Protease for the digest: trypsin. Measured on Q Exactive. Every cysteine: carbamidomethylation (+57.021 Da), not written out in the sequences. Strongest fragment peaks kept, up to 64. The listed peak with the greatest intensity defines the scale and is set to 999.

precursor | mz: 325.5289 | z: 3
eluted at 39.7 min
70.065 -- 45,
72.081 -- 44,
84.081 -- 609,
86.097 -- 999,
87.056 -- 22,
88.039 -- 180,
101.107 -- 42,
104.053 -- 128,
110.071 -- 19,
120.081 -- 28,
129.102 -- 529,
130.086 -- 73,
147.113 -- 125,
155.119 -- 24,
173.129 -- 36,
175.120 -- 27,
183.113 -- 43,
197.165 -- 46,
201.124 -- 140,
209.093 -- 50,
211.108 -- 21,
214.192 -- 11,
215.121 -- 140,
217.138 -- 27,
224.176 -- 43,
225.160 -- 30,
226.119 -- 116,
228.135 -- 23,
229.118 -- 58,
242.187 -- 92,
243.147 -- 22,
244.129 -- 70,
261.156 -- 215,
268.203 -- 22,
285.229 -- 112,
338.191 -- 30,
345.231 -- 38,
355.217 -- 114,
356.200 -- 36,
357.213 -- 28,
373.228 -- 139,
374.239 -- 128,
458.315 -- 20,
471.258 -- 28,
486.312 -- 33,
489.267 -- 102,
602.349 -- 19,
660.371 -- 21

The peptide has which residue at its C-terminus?
Lysine, i.e. K.

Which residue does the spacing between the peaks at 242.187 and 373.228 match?
Subtraction gives 131.041, which matches the residue mass of methionine (M) (131.040).

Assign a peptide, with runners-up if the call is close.
KLMLDLNK
Certainty: 99%

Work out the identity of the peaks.
84.081 -> immonium K-NH3 | 86.097 -> immonium L/I | 87.056 -> immonium N | 88.039 -> immonium D | 101.107 -> a(1) | 104.053 -> immonium M | 129.102 -> y(1)-H2O | 130.086 -> y(1)-NH3 | 147.113 -> y(1) | 201.124 -> int(LD-CO) | 214.192 -> a(2) | 224.176 -> b(2)-H2O | 225.160 -> b(2)-NH3 | 228.135 -> int(LN) | 229.118 -> int(LD) | 242.187 -> b(2) | 243.147 -> y(2)-H2O | 244.129 -> y(2)-NH3 | 261.156 -> y(2) | 345.231 -> a(3) | 355.217 -> b(3)-H2O | 356.200 -> b(3)-NH3 | 357.213 -> y(3)-NH3 | 373.228 -> b(3) | 374.239 -> y(3) | 458.315 -> a(4) | 471.258 -> y(4)-H2O | 486.312 -> b(4) | 489.267 -> y(4) | 602.349 -> y(5)

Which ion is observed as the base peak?
The ion observed at m/z 86.097 is immonium L/I. It represents the immonium ion of leucine or isoleucine.

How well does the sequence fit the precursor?
The calculated m/z equals 325.5283; accordingly, the error equals +1.9 ppm.

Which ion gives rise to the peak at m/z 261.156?
m/z 261.156, ion y(2), the last 2 residues (NK), charge 1+.

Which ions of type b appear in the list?
b2, b3 and b4.